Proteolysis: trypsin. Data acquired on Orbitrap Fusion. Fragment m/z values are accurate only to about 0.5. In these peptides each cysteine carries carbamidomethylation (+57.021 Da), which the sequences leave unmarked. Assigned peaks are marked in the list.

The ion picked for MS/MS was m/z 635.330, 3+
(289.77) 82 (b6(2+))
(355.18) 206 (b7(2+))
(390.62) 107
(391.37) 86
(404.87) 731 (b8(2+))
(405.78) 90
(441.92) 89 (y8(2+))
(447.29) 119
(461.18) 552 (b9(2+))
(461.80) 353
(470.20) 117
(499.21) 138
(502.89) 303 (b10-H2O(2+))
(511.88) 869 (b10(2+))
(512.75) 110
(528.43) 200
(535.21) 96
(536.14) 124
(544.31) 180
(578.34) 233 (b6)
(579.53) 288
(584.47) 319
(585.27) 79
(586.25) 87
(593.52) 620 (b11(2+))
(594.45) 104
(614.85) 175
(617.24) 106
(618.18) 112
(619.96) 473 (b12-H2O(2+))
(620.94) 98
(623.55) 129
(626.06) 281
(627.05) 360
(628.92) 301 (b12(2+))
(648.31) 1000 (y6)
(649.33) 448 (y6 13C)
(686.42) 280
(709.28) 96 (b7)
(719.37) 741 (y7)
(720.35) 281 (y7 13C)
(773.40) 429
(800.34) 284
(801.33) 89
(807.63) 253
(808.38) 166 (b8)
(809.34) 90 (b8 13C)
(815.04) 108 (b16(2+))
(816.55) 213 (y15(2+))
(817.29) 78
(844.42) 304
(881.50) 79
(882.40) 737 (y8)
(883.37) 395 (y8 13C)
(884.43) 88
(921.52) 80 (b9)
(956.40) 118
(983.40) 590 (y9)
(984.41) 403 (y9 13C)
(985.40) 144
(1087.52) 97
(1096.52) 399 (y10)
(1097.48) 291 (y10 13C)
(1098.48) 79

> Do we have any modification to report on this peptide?
No, nothing to report.

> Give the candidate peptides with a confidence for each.
SGKPAHMVLTYAPAGFEK [99%]